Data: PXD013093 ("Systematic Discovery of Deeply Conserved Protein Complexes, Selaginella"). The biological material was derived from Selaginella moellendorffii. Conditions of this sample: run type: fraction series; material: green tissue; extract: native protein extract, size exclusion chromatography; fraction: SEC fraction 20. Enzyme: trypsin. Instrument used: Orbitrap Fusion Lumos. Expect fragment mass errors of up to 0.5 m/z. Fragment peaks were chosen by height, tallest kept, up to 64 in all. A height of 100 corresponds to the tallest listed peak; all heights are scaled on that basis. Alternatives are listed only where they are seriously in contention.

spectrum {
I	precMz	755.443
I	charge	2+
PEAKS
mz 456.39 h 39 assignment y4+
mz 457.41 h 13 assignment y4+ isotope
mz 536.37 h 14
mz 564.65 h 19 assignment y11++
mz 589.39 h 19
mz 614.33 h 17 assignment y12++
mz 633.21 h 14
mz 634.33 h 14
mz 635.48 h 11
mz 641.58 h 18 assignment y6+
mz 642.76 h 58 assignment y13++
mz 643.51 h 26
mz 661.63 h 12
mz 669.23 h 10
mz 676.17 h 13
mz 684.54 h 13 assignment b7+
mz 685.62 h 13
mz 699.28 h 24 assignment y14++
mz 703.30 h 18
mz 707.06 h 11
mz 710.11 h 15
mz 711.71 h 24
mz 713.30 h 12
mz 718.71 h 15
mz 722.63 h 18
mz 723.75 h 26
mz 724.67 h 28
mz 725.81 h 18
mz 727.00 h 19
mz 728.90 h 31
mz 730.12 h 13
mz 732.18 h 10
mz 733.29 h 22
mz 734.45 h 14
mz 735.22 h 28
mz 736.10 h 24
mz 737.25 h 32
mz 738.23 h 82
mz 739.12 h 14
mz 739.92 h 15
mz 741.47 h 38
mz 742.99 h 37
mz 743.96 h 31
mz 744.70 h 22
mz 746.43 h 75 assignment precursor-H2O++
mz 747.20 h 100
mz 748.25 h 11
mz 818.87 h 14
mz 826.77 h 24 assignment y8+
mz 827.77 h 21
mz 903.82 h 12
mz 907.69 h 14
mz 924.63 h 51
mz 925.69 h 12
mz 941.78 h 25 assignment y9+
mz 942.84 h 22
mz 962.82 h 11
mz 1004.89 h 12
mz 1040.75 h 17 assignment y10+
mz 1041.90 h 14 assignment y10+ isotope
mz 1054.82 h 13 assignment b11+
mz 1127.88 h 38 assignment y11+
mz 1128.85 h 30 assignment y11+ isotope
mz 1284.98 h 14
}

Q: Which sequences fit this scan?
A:
1. IIGVSVDANGKPALR | 0.99